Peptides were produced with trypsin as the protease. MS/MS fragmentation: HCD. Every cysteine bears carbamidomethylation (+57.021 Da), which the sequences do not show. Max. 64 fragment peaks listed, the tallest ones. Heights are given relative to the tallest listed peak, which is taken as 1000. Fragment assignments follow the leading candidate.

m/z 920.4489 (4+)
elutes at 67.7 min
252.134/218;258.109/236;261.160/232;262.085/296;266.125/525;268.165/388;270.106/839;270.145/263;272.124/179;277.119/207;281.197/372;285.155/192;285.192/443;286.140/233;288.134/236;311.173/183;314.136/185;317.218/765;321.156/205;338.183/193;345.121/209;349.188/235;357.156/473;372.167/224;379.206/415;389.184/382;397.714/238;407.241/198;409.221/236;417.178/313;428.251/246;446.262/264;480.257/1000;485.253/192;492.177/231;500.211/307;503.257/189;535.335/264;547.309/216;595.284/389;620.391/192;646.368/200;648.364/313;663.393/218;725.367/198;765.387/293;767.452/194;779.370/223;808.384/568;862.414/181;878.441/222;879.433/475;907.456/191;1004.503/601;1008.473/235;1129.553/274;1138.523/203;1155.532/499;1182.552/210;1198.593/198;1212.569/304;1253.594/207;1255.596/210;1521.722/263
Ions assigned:
- 268.17: b2-NH3+
- 270.11: internal-PGD
- 285.19: b2+
- 317.22: y3+
- 357.16: internal-PVC
- 372.17: internal-FSH
- 379.21: internal-LHQ
- 389.18: internal-TWT
- 417.18: internal-PGDF
- 428.25: y4-H2O+
- 446.26: y4+
- 485.25: internal-LFSH
- 492.18: internal-CTTE
- 535.34: b4+
- 547.31: y5+
- 646.37: b5-NH3+
- 663.39: b5+
- 808.38: y7+
- 907.46: y8+
- 1004.50: y9+
- 1155.53: b9-NH3+
- 1255.60: b10-H2O+
- 1521.72: y14+
Putative peptide: (carb)-IKLHQFCSDTWTILFSHPGDFTPVCTTELGK, outside chance; or IK(carb)LHQFCSDTWTILFSHPGDFTPVCTTELGK, outside chance